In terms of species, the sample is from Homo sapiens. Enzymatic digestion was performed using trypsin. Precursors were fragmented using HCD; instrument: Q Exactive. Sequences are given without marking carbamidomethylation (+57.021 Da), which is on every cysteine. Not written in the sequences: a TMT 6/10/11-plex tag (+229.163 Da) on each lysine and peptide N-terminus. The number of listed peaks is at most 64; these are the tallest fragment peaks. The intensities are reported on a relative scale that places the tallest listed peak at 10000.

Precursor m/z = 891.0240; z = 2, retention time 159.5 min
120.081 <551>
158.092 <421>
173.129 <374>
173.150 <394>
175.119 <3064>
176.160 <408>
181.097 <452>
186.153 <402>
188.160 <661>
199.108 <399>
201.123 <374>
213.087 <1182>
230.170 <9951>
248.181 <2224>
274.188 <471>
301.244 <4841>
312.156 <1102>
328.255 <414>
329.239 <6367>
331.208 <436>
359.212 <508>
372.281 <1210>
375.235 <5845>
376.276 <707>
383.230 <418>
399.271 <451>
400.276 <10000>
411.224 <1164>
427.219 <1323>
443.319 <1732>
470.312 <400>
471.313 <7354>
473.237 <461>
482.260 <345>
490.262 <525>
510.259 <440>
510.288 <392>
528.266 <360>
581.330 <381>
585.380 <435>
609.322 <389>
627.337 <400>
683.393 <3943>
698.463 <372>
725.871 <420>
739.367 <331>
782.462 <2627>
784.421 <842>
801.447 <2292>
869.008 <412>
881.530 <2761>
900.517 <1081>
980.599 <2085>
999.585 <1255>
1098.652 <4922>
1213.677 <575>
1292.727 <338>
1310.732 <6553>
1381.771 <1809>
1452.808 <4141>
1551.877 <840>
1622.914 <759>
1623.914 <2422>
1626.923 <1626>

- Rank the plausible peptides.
  VAAPDVVVPTLDTVR, almost certain, 99%

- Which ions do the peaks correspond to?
  - y1-NH3, 158.092
- int TV-CO, 173.129
- y1, 175.119
- int PT-H2O, 181.097
- int PT, 199.108
- int TV, 201.123
- int PD, 213.087
- tag ion, 230.170
- y2, 274.188
- a1, 301.244
- int PDV, 312.156
- b1, 329.239
- a2, 372.281
- y3, 375.235
- b2, 400.276
- int PDVV, 411.224
- int PTLD, 427.219
- a3, 443.319
- b3, 471.313
- y4-NH3, 473.237
- y4, 490.262
- int PTLDT, 528.266
- int PTLDTV, 627.337
- b5, 683.393
- b6, 782.462
- y7-NH3, 784.421
- y7, 801.447
- b7, 881.530
- y8, 900.517
- b8, 980.599
- y9, 999.585
- y10, 1098.652
- y11, 1213.677
- y12-H2O, 1292.727
- y12, 1310.732
- y13, 1381.771
- y14, 1452.808